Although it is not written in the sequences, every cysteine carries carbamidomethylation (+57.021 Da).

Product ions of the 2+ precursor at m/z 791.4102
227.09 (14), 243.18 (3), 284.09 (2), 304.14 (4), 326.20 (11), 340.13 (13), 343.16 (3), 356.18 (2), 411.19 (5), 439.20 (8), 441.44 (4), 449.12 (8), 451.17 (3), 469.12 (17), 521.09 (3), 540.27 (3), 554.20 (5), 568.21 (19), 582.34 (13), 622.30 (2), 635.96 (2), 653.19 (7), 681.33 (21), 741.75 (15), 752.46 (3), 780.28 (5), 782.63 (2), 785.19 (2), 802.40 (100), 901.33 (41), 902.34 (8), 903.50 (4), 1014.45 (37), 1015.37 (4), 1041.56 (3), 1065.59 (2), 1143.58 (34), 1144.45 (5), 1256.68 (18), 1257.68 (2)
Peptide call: VPQ[+0.9840]LEIVPNSAEER
Probability correct: 95%
Mods: deamidation on Q3
Molecular formula: C68H112N18O25
Monoisotopic mass: 1580.8046 Da
Error: +0.8 ppm
Bond coverage: 7 of 13
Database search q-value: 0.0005
Protein's organism: Bos taurus
Order taken from the database: P2-Q3, P8-E12, E13-R14
Identified fragments:
802.40	y7
901.33	y8
1014.45	y9
1143.58	y10
681.33	b6
568.21	b5
1256.68	y11
741.75	y13++
326.20	b3
439.20	b4
902.34	y8 M+1
653.19	a6
780.28	b7
411.19	a4
1144.45	y10 M+1
1015.37	y9 M+1
304.14	y2
540.27	a5
752.46	a7
451.17	y8++
785.19	y7-NH3
1257.68	y11 M+1

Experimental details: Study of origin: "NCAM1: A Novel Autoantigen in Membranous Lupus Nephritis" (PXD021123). The analysed material came from Homo sapiens. Protease used: trypsin. Fragmentation was carried out by HCD, with Orbitrap Fusion Lumos as the instrument. Fragment m/z values are accurate only to about 0.5.